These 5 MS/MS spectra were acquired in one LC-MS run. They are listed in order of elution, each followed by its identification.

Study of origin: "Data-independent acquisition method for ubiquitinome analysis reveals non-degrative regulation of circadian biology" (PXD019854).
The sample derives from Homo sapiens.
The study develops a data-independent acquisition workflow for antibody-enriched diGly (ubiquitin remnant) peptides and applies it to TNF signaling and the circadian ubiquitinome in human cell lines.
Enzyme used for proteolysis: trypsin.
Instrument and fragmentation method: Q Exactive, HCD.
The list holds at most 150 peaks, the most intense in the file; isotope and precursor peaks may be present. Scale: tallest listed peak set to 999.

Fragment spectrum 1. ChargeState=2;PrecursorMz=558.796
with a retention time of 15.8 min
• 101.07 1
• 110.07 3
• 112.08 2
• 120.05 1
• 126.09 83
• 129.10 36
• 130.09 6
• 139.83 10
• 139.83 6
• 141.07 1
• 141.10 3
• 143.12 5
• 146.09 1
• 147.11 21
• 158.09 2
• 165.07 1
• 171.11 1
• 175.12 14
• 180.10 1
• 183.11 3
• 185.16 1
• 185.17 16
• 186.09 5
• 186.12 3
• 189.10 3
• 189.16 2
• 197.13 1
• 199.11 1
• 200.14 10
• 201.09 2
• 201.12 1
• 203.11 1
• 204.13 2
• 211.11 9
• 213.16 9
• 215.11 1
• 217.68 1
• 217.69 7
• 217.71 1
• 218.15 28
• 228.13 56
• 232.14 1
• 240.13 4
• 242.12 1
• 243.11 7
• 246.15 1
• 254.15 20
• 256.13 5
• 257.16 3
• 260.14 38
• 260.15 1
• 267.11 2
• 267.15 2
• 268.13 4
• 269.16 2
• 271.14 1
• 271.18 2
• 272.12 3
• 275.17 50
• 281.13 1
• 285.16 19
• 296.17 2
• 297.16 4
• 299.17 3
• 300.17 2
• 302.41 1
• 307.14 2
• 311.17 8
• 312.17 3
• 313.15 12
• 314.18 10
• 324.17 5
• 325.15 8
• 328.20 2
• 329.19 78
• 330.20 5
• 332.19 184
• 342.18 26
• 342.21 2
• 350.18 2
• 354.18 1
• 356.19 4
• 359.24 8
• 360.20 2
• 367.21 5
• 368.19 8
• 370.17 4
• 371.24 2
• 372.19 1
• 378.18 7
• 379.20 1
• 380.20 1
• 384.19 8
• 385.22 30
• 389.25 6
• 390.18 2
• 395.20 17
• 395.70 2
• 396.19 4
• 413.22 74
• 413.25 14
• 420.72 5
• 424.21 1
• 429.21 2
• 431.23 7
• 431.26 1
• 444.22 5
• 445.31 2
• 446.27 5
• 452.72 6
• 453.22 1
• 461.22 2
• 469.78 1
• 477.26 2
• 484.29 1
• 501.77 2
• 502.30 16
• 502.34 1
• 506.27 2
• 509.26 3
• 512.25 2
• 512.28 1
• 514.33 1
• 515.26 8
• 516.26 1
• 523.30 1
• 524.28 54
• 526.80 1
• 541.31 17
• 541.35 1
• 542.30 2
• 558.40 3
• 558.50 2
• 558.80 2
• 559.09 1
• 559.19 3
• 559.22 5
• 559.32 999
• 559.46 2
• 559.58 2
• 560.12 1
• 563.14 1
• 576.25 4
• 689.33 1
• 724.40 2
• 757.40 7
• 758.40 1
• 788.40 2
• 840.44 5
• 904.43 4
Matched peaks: 175.12 is y1 +R; 232.14 is y2 +G; 329.19 is y3 +P; 444.22 is y4 +D; 515.26 is y5 +A; 757.40 is y6 +K[+114.0429]; 379.20 is y6 2+; 904.43 is y7 +M[+15.9949]; 452.72 is y7 2+; 509.26 is y8 2+ +L; 213.16 is b2 +VL; 360.20 is b3 +M[+15.9949]; 788.40 is b6 +K[+114.0429]AD; 158.09 is y1-NH3; 215.11 is y2-NH3; 312.17 is y3-NH3; 840.44 is y7-CH4SO; 420.72 is y7-CH4SO 2+; 477.26 is y8-CH4SO 2+; 724.40 is b6-CH4SO; 185.17 is a2; 526.80 is prec-CH4SO 2+; 558.80 is prec 2+; 330.20 is y3 isotope; 453.22 is y7 2+ isotope; 516.26 is y5 isotope; 758.40 is y6 isotope
Candidate: VLM[+15.9949]K[+114.0429]ADPGR
Conf.: 0.90
Calculated mass: 1115.5757 Da | Observed mass: 1115.577 Da

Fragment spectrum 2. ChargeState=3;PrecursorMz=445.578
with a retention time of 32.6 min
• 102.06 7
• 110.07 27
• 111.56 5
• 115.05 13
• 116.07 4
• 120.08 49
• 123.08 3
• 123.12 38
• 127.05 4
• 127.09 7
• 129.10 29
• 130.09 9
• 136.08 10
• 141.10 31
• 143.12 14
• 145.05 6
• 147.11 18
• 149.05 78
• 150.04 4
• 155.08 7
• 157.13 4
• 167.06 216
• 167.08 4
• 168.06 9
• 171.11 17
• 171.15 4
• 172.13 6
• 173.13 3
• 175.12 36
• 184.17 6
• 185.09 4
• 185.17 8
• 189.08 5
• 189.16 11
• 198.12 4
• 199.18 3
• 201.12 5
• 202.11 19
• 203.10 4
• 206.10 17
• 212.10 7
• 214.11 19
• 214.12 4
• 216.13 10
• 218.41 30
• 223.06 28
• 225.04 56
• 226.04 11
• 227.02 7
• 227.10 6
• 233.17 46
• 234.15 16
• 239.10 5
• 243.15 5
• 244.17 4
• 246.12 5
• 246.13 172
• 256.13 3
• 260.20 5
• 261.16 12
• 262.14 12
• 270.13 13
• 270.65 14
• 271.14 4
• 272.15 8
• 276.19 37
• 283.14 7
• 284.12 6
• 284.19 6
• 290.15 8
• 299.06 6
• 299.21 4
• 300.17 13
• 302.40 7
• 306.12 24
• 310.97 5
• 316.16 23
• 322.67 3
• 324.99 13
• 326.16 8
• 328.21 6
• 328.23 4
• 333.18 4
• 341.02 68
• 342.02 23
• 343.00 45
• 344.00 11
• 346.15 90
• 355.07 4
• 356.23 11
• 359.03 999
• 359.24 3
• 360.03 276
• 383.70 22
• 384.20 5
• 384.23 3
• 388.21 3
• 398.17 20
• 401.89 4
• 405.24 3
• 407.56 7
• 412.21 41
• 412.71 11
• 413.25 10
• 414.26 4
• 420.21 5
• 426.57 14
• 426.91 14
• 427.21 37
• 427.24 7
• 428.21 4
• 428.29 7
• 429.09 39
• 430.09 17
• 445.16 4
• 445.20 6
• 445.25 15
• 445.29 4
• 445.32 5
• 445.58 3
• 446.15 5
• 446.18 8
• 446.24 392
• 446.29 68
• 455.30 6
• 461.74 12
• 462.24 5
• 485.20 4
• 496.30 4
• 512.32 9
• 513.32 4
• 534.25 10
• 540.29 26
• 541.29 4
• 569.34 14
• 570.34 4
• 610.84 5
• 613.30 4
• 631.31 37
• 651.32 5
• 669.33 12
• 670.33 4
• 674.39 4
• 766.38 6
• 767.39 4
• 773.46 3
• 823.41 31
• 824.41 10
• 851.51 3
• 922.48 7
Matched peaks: 175.12 is y1 +R; 290.15 is y2 +D; 427.21 is y3 +H; 214.11 is y3 2+; 540.29 is y4 +L; 270.65 is y4 2+; 669.33 is y5 +E; 766.38 is y6 +P; 383.70 is y6 2+; 823.41 is y7 +G; 412.21 is y7 2+; 922.48 is y8 +V; 461.74 is y8 2+; 300.17 is b2 +K[+114.0429]G; 413.25 is b3 +L; 512.32 is b4 +V; 569.34 is b5 +G; 651.32 is y5-H2O; 326.16 is y5-H2O 2+; 283.14 is b2-NH3; 198.12 is b3-H2O 2+; 445.58 is prec 3+; 102.06 is imm. E; 110.07 is imm. H; 384.20 is y6 2+ isotope; 412.71 is y7 2+ isotope; 414.26 is b3 isotope; 428.21 is y3 isotope; 462.24 is y8 2+ isotope; 513.32 is b4 isotope; 541.29 is y4 isotope; 570.34 is b5 isotope; 670.33 is y5 isotope; 767.39 is y6 isotope; 824.41 is y7 isotope
Candidate: K[+114.0429]GLVGPELHDR
Conf.: 0.90
Calculated mass: 1333.7102 Da | Observed mass: 1333.712 Da

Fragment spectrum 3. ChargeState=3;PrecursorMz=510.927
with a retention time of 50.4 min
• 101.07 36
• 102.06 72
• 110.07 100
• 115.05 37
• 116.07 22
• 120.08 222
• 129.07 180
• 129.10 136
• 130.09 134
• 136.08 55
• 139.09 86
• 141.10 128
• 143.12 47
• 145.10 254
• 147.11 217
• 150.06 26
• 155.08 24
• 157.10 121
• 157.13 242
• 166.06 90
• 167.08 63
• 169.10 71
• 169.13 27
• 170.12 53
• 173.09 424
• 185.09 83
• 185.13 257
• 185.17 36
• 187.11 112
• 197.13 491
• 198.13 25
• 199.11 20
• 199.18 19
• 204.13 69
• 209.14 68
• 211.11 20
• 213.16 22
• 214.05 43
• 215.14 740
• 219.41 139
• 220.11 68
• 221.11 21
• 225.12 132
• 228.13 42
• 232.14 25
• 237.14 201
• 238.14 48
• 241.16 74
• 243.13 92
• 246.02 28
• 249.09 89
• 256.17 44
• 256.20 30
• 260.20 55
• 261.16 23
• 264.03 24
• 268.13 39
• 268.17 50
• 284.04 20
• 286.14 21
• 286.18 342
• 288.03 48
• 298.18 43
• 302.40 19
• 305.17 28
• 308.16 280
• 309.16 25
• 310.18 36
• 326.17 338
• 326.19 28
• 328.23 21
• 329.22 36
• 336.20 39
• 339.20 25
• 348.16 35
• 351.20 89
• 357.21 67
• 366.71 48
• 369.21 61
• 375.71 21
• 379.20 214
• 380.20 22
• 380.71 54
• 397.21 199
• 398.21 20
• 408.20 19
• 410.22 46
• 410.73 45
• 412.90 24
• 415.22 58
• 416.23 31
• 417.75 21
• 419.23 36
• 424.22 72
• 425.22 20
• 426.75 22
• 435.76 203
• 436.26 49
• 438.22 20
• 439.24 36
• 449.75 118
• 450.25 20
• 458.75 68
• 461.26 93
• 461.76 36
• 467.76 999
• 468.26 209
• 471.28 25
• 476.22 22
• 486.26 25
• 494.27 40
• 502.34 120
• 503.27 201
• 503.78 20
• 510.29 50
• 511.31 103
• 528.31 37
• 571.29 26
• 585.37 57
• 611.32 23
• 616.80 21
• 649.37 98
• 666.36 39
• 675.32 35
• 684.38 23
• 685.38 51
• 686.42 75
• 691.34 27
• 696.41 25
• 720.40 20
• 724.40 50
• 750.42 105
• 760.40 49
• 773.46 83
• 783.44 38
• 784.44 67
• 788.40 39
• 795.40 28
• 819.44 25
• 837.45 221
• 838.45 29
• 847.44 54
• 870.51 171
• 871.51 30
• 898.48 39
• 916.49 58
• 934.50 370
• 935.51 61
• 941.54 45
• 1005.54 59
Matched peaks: 147.11 is y1 +K; 204.13 is y2 +G; 424.22 is y4 +GY; 666.36 is y5 +K[+114.0429]; 795.40 is y6 +E; 249.09 is b2 +TM[+15.9949]; 348.16 is b3 +V; 476.22 is b4 +Q; 129.10 is y1-H2O; 130.09 is y1-NH3; 187.11 is y2-NH3; 185.09 is b2-CH4SO; 571.29 is b5-H2O; 101.07 is imm. Q; 102.06 is imm. E; 120.08 is imm. F; 136.08 is imm. Y; 425.22 is y4 isotope
Candidate: TM[+15.9949]VQLFEK[+114.0429]GYGK
Conf.: 0.90
Calculated mass: 1529.7548 Da | Observed mass: 1529.759 Da

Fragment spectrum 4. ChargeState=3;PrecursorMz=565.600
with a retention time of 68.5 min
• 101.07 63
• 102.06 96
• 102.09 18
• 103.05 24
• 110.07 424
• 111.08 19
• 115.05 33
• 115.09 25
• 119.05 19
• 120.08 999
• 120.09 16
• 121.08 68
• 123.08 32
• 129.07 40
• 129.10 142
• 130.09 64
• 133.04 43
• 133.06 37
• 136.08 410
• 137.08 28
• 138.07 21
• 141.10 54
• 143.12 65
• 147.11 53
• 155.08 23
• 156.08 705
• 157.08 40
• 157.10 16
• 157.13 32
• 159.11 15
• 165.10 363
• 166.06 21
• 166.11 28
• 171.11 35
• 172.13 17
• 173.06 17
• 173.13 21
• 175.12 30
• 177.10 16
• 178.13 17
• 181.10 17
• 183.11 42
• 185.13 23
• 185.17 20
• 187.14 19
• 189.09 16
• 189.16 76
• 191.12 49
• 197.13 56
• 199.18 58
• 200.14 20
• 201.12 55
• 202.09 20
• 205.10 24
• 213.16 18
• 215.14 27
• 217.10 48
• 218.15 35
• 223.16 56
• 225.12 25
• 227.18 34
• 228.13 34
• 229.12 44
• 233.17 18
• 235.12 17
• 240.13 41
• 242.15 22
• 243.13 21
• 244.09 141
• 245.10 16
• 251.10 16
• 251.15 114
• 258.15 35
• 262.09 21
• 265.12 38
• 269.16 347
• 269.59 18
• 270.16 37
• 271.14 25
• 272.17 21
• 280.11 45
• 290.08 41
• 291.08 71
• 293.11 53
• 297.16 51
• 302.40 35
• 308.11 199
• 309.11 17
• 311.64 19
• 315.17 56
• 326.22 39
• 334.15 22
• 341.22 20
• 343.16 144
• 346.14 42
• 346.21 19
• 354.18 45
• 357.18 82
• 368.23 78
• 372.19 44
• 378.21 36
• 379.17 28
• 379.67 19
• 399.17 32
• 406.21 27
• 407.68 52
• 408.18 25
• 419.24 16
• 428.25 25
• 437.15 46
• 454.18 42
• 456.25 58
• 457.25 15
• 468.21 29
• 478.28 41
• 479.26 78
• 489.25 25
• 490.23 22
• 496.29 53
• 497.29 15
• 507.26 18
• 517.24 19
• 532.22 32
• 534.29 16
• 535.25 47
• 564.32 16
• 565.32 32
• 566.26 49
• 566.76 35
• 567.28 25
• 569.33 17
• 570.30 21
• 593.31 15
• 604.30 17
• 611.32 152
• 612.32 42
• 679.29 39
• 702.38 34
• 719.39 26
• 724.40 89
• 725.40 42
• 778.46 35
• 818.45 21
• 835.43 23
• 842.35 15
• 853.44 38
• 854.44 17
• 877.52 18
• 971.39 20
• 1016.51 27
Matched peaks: 156.08 is y1 +H; 269.16 is y2 +L; 368.23 is y3 +V; 496.29 is y4 +Q; 611.32 is y5 +D; 724.40 is y6 +L; 853.44 is y7 +E; 1016.51 is y8 +Y; 308.11 is b2 +FC[+57.0215]; 437.15 is b3 +E; 679.29 is b4 +K[+114.0429]; 842.35 is b5 +Y; 971.39 is b6 +E; 138.07 is y1-H2O; 251.15 is y2-H2O; 478.28 is y4-H2O; 479.26 is y4-NH3; 240.13 is y4-NH3 2+; 593.31 is y5-H2O; 297.16 is y5-H2O 2+; 835.43 is y7-H2O; 280.11 is a2; 185.17 is internal-VL-CO; 200.14 is internal-QV-CO; 201.12 is internal-LD-CO; 213.16 is internal-VL; 215.14 is internal-EL-CO; 225.12 is internal-EL-H2O; 228.13 is internal-QV; 229.12 is internal-LD; 243.13 is internal-EL; 244.09 is internal-DQ; 262.09 is internal-C[+57.0215]E-CO; 265.12 is internal-YE-CO; 290.08 is internal-C[+57.0215]E; 293.11 is internal-YE; 341.22 is internal-QVL; 343.16 is internal-DQV; 354.18 is internal-EK[+114.0429]-H2O; 357.18 is internal-LDQ; 372.19 is internal-EK[+114.0429]; 378.21 is internal-K[+114.0429]Y-CO; 406.21 is internal-K[+114.0429]Y; 456.25 is internal-LDQV; 517.24 is internal-EK[+114.0429]Y-H2O; 532.22 is internal-C[+57.0215]EK[+114.0429]; 535.25 is internal-EK[+114.0429]Y; 101.07 is imm. Q; 102.06 is imm. E; 110.07 is imm. H; 120.08 is imm. F; 133.04 is imm. C(cam); 136.08 is imm. Y; 111.08 is imm. H isotope; 121.08 is imm. F isotope; 137.08 is imm. Y isotope; 157.08 is y1 isotope; 245.10 is internal-DQ isotope; 270.16 is y2 isotope; 309.11 is b2 isotope; 457.25 is internal-LDQV isotope; 497.29 is y4 isotope; 612.32 is y5 isotope; 725.40 is y6 isotope; 854.44 is y7 isotope
Candidate: FC[+57.0215]EK[+114.0429]YELDQVLH
Conf.: 0.99
Calculated mass: 1693.7770 Da | Observed mass: 1693.778 Da

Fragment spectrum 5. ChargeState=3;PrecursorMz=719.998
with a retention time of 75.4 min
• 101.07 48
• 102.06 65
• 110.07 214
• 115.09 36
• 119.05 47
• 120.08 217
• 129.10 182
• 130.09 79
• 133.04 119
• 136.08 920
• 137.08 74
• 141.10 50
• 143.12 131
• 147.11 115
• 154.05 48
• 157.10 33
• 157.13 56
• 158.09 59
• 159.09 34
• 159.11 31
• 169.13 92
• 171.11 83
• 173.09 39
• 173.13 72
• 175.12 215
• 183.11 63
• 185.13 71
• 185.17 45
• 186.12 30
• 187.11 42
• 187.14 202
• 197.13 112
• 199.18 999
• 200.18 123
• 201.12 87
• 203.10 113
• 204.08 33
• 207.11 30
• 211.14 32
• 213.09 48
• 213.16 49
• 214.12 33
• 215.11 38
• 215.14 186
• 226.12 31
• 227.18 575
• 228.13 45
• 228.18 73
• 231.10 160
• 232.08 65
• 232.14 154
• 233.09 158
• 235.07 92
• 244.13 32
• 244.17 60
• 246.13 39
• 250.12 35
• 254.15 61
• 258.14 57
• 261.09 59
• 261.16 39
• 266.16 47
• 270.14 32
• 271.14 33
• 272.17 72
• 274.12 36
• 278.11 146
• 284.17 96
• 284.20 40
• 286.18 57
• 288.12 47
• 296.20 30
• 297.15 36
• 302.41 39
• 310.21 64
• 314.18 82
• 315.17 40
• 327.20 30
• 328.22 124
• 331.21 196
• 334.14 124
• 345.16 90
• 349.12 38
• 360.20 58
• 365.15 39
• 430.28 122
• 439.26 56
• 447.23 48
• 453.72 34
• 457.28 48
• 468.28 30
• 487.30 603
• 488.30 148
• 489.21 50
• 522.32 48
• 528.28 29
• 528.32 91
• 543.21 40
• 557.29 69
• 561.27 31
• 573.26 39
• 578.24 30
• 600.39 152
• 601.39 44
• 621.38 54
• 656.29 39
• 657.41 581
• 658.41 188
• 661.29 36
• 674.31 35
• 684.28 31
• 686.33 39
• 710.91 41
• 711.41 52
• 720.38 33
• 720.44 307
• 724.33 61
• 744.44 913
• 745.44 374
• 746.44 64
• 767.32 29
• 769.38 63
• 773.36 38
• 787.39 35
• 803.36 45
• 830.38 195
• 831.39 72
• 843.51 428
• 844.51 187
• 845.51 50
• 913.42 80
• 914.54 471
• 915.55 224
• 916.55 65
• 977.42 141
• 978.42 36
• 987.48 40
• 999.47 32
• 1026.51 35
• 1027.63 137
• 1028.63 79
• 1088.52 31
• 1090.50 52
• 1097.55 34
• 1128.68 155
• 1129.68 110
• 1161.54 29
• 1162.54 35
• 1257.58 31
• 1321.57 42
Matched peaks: 147.11 is y1 +K; 284.17 is y2 +H; 557.29 is y4 +C[+57.0215]L; 686.33 is y5 +E; 773.36 is y6 +S; 830.38 is y7 +G; 977.42 is y8 +M[+15.9949]; 489.21 is y8 2+; 1090.50 is y9 +L; 1161.54 is y10 +A; 1321.57 is y11 +C[+57.0215]; 661.29 is y11 2+; 278.11 is b2 +YN; 365.15 is b3 +S; 724.33 is b6 +M[+15.9949]VL; 129.10 is y1-H2O; 130.09 is y1-NH3; 266.16 is y2-H2O; 913.42 is y8-CH4SO; 1026.51 is y9-CH4SO; 1097.55 is y10-CH4SO; 1257.58 is y11-CH4SO; 261.09 is b2-NH3; 250.12 is a2; 102.06 is imm. E; 110.07 is imm. H; 133.04 is imm. C(cam); 136.08 is imm. Y; 137.08 is imm. Y isotope; 831.39 is y7 isotope; 978.42 is y8 isotope; 1162.54 is y10 isotope
Candidate: YNSM[+15.9949]VLIC[+57.0215]ALM[+15.9949]GSEC[+57.0215]LHK
Conf.: 0.99
Calculated mass: 2156.9727 Da | Observed mass: 2156.972 Da